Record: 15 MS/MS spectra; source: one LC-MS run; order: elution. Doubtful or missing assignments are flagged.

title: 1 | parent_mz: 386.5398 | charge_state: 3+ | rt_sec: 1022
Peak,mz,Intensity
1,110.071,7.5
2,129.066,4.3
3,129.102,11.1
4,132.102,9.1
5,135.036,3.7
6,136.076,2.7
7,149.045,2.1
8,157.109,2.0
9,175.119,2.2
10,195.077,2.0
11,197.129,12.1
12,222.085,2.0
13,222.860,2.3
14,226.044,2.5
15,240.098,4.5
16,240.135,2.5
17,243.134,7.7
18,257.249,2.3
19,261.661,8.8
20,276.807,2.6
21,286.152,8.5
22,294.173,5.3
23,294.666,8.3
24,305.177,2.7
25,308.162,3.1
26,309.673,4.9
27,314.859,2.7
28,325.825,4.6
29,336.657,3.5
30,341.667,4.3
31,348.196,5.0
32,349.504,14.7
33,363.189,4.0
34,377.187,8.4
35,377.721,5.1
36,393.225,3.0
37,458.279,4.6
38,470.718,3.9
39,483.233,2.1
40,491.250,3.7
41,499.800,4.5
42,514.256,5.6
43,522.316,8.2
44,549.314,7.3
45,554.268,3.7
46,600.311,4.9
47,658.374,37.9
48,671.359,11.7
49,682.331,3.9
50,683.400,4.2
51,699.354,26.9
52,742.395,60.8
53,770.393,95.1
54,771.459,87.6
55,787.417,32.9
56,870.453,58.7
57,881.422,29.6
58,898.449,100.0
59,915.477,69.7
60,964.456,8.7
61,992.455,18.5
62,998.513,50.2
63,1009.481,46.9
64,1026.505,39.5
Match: REREQAQQL
Est. probability: 95%
Other contenders: none found
Modified residues: none | Chemical formula: C46H80N18O17 | Calculated monoisotopic mass: 1156.5949 Da | Intensity explained: 56% | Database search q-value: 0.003 | Protein match: Leucine-rich repeat and coiled-coil domain-containing protein 1 (LRRCC1, Q9C099) | Order not shown by the fragments: R1-E2, R3-Q5
Peak identities:
- 132.102: y_1
- 243.134: y_2-NH3
- 286.152: b_2
- 341.667: b_5-NH3 2+
- 377.187: b_6-NH3 2+
- 554.268: b_4-NH3
- 671.359: a_5
- 682.331: b_5-NH3
- 699.354: b_5
- 742.395: a_6
- 770.393: b_6
- 870.453: a_7
- 881.422: b_7-NH3
- 898.449: b_7
- 998.513: a_8
- 1009.481: b_8-NH3
- 1026.505: b_8

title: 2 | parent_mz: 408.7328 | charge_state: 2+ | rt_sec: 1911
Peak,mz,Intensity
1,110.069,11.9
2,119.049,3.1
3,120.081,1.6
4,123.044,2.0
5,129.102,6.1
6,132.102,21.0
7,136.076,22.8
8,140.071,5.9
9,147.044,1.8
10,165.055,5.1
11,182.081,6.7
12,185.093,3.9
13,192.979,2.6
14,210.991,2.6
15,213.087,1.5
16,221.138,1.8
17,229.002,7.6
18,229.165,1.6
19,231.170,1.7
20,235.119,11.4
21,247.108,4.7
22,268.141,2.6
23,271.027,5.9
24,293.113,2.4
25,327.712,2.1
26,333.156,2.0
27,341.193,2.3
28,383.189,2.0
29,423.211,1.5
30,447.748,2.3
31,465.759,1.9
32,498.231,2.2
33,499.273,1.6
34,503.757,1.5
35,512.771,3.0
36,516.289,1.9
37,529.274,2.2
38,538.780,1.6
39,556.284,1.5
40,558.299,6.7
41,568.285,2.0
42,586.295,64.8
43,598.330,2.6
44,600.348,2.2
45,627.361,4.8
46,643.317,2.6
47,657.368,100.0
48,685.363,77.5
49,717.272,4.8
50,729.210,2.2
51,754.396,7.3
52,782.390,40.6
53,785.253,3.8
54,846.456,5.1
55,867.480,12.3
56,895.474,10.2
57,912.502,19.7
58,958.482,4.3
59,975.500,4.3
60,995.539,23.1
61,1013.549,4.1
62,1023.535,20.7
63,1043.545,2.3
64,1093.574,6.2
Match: SPRTSGVL
Est. probability: 85%
Other contenders: none found
Modified residues: none | Chemical formula: C34H61N11O12 | Calculated monoisotopic mass: 815.4501 Da | Intensity explained: 47% | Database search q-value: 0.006 | Protein match: Dual specificity mitogen-activated protein kinase kinase 7 (MAP2K7, O14733) | Order not shown by the fragments: S1-P2, T4-S5
Peak identities:
- 132.102: y_1
- 185.093: b_2
- 231.170: y_2
- 341.193: b_3
- 529.274: b_5
- 558.299: a_6
- 568.285: b_6-H2O
- 586.295: b_6
- 598.330: internal PRTSGV
- 657.368: a_7
- 685.363: b_7

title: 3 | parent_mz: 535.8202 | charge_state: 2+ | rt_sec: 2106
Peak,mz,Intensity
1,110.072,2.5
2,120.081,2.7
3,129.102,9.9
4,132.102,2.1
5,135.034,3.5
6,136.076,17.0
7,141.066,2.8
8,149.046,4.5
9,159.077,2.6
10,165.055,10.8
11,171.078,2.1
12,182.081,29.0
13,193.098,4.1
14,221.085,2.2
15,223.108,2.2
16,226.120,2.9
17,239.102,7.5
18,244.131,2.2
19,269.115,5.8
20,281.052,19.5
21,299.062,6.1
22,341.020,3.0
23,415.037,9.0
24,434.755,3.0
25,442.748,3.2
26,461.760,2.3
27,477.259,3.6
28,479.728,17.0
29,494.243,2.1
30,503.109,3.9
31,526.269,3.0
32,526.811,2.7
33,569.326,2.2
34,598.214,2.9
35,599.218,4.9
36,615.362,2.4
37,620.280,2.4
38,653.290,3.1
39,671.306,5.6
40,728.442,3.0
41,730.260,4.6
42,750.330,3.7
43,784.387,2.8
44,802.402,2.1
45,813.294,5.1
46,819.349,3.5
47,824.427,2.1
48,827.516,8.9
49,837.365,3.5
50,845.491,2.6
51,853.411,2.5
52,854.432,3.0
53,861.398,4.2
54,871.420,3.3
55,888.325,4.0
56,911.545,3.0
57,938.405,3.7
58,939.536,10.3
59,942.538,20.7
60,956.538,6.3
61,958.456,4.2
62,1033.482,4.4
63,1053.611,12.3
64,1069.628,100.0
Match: KDVIRQQAL
Est. probability: 90%
Other contenders: none found
Modified residues: none | Chemical formula: C46H83N15O14 | Calculated monoisotopic mass: 1069.6244 Da | Intensity explained: 14% | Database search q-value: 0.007 | Protein match: Bifunctional UDP-N-acetylglucosamine 2-epimerase/N-acetylmannosamine kinase (GNE, Q9Y223) | Order not shown by the fragments: R5-Q7
Peak identities:
- 132.102: y_1
- 226.120: b_2-H2O
- 244.131: b_2
- 434.755: b_7 2+
- 461.760: b_8-NH3 2+
- 526.811: p-H2O 2+
- 615.362: y_5
- 728.442: y_6
- 827.516: y_7
- 911.545: a_8
- 939.536: b_8
- 942.538: y_8

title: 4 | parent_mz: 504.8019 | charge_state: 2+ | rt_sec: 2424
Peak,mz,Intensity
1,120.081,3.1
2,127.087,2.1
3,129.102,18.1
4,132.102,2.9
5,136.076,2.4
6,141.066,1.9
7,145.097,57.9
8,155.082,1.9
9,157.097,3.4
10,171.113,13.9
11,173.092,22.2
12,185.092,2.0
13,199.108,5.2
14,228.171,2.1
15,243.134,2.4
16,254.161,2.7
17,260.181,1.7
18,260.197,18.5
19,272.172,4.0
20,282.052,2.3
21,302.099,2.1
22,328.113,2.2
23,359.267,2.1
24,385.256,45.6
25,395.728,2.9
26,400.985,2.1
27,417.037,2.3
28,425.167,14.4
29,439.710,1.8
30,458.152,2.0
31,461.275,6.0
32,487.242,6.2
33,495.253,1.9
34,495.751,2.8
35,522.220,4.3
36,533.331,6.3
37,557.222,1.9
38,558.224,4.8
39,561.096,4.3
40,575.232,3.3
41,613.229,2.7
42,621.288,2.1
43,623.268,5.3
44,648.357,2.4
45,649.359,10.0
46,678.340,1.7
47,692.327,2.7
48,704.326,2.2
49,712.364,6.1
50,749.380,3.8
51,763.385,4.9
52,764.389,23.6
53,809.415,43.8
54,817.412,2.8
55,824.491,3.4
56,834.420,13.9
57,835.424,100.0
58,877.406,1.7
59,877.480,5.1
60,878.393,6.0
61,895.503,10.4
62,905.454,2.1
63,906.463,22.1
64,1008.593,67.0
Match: no reliable match
Some peaks fit a peptide that may have been co-isolated: TAADDSSVKL/2 at m/z 503.76, with y_1 132.102, b_2 173.092, y_2 260.197, y_3 359.267, y_5 533.331, y_6 648.357, y_7 763.385, y_8 834.420, y_9 905.454

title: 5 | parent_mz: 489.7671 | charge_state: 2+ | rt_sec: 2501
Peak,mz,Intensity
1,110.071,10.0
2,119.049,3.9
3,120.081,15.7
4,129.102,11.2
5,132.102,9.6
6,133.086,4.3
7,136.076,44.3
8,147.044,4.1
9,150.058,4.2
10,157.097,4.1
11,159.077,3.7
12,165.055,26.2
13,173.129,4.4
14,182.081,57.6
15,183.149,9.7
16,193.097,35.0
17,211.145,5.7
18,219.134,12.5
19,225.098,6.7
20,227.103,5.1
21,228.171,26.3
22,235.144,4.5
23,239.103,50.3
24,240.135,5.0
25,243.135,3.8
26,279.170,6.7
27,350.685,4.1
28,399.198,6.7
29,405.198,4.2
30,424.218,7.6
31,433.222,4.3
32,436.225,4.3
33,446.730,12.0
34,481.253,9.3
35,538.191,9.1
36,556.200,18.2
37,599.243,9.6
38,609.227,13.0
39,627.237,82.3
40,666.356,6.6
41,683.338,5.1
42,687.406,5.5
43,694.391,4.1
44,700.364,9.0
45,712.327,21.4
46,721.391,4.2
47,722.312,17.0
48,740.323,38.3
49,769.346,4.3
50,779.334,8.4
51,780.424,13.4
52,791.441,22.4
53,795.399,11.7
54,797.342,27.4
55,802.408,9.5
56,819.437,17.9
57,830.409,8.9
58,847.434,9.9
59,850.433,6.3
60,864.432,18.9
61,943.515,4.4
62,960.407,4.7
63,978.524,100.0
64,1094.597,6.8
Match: KEKQADFL
Est. probability: 50%
Other contenders: none found
Peak identities:
- 120.081: F immonium
- 132.102: y_1
- 240.135: b_2-H2O
- 279.170: y_2
- 350.685: b_6 2+
- 424.218: b_7 2+
- 481.253: p-NH3 2+
- 683.338: b_6-NH3
- 700.364: b_6
- 721.391: y_6
- 819.437: a_7
- 830.409: b_7-NH3
- 847.434: b_7
- 850.433: y_7
- 978.524: p

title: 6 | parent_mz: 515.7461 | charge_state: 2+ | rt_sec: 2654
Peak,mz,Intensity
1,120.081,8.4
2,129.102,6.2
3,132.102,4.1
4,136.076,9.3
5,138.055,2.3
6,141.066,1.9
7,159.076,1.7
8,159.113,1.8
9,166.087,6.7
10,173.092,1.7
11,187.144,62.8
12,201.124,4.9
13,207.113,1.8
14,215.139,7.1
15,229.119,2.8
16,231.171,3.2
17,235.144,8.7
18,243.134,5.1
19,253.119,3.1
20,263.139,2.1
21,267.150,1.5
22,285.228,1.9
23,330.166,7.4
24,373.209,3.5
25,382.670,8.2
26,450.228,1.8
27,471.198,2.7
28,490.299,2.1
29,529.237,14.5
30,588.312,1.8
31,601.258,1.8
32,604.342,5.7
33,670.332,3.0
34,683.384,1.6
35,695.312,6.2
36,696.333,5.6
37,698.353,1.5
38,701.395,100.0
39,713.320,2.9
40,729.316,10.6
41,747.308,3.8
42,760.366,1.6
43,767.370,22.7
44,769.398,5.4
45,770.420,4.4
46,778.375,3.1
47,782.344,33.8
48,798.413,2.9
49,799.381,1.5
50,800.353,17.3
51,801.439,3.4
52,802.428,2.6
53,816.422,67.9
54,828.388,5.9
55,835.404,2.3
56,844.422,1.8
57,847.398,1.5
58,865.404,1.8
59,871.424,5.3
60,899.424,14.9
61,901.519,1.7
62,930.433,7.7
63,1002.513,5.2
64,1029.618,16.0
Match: not identified
Some peaks fit a peptide that may have been co-isolated: TIDPNTRTL/2 at m/z 515.78, with y_1 132.102, b_2 215.139, b_3 330.166, y_4 490.299, y_5 604.342, y_6 701.395, b_7 798.413, y_7 816.422

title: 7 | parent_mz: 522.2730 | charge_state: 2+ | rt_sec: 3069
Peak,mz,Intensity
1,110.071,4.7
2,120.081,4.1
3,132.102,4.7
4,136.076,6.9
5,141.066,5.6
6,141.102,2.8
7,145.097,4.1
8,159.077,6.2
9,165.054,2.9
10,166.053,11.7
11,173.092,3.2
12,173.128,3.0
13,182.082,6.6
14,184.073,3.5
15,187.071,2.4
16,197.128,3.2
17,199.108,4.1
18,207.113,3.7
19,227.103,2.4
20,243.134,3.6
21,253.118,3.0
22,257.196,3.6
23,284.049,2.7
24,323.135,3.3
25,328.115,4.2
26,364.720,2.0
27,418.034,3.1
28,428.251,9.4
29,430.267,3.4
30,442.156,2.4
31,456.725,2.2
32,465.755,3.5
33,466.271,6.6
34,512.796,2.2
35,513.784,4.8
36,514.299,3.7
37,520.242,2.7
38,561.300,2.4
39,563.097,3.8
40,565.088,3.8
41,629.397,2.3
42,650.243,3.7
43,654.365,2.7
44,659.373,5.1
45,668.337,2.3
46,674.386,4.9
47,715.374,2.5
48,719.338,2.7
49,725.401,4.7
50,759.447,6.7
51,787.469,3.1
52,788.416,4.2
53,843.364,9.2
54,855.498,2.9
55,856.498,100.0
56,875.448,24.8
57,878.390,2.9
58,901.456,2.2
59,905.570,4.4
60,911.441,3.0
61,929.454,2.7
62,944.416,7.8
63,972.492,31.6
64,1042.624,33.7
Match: APSEIREEL
Est. probability: 98%
Other contenders: none found
Modified residues: none | Chemical formula: C44H74N12O17 | Calculated monoisotopic mass: 1042.5295 Da | Intensity explained: 18% | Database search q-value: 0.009 | Protein match: Divergent protein kinase domain 1A (DIPK1A, Q5T7M9) | Order not shown by the fragments: I5-E8
Peak identities:
- 132.102: y_1
- 141.102: a_2
- 243.134: y_2-H2O
- 456.725: b_8 2+
- 659.373: y_5
- 788.416: y_6
- 875.448: y_7
- 972.492: y_8

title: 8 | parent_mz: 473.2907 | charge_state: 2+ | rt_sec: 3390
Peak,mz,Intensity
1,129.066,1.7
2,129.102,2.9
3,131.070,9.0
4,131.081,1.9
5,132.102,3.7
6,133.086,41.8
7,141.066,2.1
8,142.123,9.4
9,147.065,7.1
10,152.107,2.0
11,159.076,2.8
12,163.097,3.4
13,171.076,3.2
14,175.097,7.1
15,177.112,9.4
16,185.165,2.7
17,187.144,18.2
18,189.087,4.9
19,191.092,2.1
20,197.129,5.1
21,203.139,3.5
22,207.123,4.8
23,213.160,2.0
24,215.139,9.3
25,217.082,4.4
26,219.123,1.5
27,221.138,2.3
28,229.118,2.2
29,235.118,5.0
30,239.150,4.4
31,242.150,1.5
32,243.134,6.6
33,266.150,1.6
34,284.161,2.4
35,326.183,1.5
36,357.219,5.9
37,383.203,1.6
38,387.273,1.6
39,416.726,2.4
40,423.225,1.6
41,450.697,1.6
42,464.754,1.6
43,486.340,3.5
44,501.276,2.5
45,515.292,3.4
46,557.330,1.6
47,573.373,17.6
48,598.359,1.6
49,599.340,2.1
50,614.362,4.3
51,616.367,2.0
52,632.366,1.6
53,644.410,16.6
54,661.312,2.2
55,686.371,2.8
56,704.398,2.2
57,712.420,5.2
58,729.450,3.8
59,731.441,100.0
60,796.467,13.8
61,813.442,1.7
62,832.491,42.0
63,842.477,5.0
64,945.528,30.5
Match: ITSASVRLV
Est. probability: 98%
Other contenders: none found
Modified residues: none | Chemical formula: C41H76N12O13 | Calculated monoisotopic mass: 944.5655 Da | Intensity explained: 50% | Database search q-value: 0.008 | Protein match: DNA damage-binding protein 1 (DDB1, Q16531) | Order not shown by the fragments: R7-V9
Peak identities:
- 131.081: internal SA-CO
- 141.066: internal SA-H2O
- 159.076: internal SA
- 171.076: internal TS-H2O
- 187.144: a_2
- 189.087: internal TS
- 197.129: b_2-H2O
- 213.160: y_2-H2O
- 215.139: b_2
- 284.161: b_3-H2O
- 357.219: y_7-H2O 2+
- 387.273: y_3
- 486.340: y_4
- 573.373: y_5
- 644.410: y_6
- 731.441: y_7
- 832.491: y_8

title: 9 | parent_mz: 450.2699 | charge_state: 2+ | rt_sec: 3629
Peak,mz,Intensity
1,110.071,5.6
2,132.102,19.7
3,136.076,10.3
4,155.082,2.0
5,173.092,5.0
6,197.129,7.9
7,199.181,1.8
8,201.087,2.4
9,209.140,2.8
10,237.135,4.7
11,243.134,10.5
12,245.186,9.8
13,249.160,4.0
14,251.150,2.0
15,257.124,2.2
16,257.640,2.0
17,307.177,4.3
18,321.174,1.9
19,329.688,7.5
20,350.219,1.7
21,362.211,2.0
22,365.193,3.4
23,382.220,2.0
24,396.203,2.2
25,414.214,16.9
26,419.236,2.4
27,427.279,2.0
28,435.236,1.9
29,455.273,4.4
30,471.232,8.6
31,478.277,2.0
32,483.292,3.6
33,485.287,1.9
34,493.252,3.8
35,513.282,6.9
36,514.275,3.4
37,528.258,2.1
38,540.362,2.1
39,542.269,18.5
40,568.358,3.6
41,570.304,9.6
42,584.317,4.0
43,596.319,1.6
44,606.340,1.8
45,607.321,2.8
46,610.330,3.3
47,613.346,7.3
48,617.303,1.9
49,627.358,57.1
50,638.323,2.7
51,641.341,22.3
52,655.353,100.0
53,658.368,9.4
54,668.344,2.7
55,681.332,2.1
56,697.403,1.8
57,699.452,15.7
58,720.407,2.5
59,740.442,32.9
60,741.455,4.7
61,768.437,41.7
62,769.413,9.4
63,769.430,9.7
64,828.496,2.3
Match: AENRALIL
Est. probability: 95%
Other contenders: none found
Modified residues: none | Chemical formula: C39H70N12O12 | Calculated monoisotopic mass: 898.5236 Da | Intensity explained: 59% | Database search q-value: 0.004 | Protein match: Plectin (PLEC, Q15149) | Order not shown by the fragments: N3-R4
Peak identities:
- 132.102: y_1
- 173.092: a_2
- 201.087: b_2
- 245.186: y_2
- 455.273: internal NRAL
- 471.232: b_4
- 514.275: a_5
- 542.269: b_5
- 627.358: a_6
- 638.323: b_6-NH3
- 655.353: b_6
- 699.452: y_6
- 740.442: a_7
- 768.437: b_7
- 828.496: y_7

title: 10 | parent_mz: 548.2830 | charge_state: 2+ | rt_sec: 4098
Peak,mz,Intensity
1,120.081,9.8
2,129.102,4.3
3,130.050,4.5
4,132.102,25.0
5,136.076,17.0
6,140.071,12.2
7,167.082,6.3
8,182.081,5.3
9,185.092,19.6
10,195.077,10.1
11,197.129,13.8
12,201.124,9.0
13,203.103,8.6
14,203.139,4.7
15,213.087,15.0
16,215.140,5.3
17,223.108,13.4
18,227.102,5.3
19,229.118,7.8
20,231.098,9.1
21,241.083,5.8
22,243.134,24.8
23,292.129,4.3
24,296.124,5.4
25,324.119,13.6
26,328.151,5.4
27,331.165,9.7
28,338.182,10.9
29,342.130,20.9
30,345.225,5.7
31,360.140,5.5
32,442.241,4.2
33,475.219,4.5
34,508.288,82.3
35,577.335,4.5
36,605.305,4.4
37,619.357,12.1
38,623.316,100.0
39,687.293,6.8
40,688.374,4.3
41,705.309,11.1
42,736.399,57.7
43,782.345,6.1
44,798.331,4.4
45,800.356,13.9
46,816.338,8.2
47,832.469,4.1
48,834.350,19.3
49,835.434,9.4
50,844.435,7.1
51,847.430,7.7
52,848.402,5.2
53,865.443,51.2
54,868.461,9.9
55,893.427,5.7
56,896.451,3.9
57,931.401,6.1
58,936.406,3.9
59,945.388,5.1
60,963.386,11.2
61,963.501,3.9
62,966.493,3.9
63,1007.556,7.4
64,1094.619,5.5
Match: no confident match
Some peaks fit a peptide that may have been co-isolated: ETELDGLRY/2 at m/z 548.27, with y_1 182.081, b_2 231.098, y_2 338.182, b_3 360.140, y_4 508.288, y_5 623.316, y_6 736.399, y_7 865.443, y_8 966.493

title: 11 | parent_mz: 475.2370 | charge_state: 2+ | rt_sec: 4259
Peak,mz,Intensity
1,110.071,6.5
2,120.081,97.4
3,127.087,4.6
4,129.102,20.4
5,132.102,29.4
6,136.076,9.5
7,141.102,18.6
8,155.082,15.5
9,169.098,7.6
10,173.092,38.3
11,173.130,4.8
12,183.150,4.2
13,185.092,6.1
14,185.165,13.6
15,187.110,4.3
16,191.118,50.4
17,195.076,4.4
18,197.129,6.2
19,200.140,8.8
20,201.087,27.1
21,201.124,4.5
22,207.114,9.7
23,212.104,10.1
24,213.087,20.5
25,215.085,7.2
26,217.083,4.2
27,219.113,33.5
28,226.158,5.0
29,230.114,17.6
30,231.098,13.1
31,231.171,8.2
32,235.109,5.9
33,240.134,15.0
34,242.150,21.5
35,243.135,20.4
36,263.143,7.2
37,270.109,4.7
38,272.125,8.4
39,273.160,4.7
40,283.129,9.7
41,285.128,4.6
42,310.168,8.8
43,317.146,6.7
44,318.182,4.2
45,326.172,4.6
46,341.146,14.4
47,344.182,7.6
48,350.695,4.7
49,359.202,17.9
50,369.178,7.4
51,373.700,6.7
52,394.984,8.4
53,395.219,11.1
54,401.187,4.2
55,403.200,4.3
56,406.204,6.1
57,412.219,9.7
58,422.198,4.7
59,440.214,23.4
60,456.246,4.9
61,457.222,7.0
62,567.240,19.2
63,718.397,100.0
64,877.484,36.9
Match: no reliable match

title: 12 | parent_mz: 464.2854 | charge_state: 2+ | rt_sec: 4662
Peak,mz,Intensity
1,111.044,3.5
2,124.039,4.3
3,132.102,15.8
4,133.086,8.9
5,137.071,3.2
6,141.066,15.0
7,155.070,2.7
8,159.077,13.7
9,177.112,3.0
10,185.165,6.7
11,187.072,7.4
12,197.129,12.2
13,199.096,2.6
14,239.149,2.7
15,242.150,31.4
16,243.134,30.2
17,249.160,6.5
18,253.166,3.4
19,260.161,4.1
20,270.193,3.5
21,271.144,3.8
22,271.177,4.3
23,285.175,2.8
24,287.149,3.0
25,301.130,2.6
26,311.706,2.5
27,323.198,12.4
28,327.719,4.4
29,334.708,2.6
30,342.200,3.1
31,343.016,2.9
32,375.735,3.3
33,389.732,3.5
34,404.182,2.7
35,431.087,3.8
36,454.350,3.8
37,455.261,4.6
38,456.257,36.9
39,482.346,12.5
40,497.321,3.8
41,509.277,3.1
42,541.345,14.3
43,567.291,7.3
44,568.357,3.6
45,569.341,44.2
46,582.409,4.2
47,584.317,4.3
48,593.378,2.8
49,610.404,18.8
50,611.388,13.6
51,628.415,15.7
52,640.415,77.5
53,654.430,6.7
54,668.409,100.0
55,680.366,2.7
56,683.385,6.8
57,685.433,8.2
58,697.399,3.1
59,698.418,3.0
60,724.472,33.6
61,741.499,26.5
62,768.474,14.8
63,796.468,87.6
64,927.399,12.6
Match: GEIRIVQL
Est. probability: 90%
Other contenders: none found
Modified residues: none | Chemical formula: C41H74N12O12 | Calculated monoisotopic mass: 926.5549 Da | Intensity explained: 74% | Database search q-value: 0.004 | Protein match: Winged helix repair factor 1 (WHR1, P49842) | Order not shown by the fragments: G1-E2
Peak identities:
- 132.102: y_1
- 159.077: a_2
- 187.072: b_2
- 242.150: y_2-H2O
- 243.134: y_2-NH3
- 260.161: y_2
- 270.193: internal IR
- 285.175: b_5 2+
- 334.708: b_6 2+
- 342.200: y_3-NH3
- 389.732: b_7-H2O 2+
- 456.257: b_4
- 482.346: internal IRIV
- 497.321: internal RIVQ
- 541.345: a_5
- 569.341: b_5
- 611.388: y_5-NH3
- 628.415: y_5
- 640.415: a_6
- 668.409: b_6
- 724.472: y_6-NH3
- 741.499: y_6
- 768.474: a_7
- 796.468: b_7

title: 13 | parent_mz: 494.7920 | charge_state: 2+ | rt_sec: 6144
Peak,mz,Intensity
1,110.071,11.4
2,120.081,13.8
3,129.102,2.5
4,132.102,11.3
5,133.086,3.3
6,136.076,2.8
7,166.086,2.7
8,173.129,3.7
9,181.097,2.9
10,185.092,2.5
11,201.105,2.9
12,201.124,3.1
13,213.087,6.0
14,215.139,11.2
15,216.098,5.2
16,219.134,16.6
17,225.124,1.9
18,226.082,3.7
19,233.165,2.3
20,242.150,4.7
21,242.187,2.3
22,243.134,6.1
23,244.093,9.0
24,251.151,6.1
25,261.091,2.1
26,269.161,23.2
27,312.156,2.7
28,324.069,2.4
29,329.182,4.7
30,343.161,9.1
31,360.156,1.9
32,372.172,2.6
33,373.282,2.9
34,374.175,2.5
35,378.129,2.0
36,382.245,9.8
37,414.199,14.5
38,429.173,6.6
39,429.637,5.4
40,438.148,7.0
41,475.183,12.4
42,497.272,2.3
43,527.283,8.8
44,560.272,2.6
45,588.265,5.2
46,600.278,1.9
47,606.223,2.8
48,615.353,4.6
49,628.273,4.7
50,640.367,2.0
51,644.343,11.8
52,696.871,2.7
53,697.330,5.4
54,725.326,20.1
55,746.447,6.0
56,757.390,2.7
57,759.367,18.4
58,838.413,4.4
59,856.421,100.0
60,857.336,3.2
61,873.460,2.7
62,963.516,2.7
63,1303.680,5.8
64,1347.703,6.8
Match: not identified
Some peaks fit a peptide that may have been co-isolated: MPDFDLHL/2 at m/z 494.24, with y_1 132.102, y_2 269.161, y_3 382.245, y_4 497.272, b_5 606.223, y_5 644.343, y_6 759.367, y_7 856.421

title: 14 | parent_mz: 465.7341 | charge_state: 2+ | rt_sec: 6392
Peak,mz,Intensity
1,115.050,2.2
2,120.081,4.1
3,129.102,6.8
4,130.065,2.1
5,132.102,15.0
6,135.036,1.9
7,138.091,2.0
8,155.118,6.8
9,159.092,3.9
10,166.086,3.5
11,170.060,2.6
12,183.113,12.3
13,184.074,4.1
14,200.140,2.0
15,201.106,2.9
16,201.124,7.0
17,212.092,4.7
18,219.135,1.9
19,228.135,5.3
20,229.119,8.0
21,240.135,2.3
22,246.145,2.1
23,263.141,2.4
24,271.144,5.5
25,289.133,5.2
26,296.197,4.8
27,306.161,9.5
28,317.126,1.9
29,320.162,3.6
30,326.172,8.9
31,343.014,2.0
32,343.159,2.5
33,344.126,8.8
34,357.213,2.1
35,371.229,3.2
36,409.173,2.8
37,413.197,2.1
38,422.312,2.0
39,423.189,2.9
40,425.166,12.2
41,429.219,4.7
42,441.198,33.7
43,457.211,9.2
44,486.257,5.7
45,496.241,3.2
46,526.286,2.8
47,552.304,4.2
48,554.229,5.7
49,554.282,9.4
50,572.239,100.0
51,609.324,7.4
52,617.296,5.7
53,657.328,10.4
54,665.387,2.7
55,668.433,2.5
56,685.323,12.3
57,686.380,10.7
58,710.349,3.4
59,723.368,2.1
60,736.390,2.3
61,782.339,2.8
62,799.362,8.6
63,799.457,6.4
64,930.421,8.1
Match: MPDIDLNL
Est. probability: 45%
Other contenders: MPDLDLNL - 45%
Leucine and isoleucine cannot be told apart here.
Peak identities, taking the likeliest candidate:
- 132.102: y_1
- 201.106: a_2
- 228.135: y_2-H2O
- 229.119: y_2-NH3
- 246.145: y_2
- 326.172: internal PDI
- 343.159: internal DLN
- 344.126: b_3
- 429.219: a_4
- 441.198: internal PDID
- 457.211: b_4
- 554.229: b_5-H2O
- 554.282: internal PDIDL
- 572.239: b_5
- 657.328: a_6
- 685.323: b_6
- 782.339: b_7-NH3
- 799.362: b_7
Looks chimeric with: KEIDMLLKEYL/3 at m/z 465.59, with b_3 371.229, b_4 486.257, y_4 552.304, b_5 617.296, y_5 665.387

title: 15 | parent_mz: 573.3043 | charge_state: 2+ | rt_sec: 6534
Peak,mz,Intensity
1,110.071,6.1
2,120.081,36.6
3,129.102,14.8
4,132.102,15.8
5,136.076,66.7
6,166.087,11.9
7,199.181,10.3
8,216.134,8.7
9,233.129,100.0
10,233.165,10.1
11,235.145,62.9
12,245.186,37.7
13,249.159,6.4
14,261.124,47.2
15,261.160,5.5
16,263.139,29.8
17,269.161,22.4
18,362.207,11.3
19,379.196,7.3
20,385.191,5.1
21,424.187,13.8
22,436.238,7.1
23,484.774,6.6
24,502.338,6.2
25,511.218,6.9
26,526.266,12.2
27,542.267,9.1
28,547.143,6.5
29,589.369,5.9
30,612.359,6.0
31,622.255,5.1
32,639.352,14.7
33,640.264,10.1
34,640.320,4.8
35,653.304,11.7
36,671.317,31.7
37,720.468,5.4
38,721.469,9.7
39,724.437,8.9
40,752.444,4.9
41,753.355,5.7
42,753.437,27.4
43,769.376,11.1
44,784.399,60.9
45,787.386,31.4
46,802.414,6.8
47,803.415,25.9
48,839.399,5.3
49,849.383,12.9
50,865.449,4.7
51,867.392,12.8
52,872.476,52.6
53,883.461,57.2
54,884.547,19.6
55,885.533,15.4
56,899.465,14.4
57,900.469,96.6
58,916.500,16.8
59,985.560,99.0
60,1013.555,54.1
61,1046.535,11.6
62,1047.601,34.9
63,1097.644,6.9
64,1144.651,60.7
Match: no peptide assigned

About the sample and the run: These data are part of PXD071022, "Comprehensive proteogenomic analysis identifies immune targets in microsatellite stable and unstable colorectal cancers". This one is from Homo sapiens. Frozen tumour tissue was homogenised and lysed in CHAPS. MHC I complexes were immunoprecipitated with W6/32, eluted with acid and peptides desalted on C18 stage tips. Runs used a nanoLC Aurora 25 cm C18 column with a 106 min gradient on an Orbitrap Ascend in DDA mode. Recorded for this sample: material: primary tumor tissue (large intestine); clinical group: colorectal adenocarcinoma; extract: HLA class I peptides (W6/32 immunoprecipitation). No digest: the peptides were measured without adding a protease. Instrument used: Orbitrap Ascend.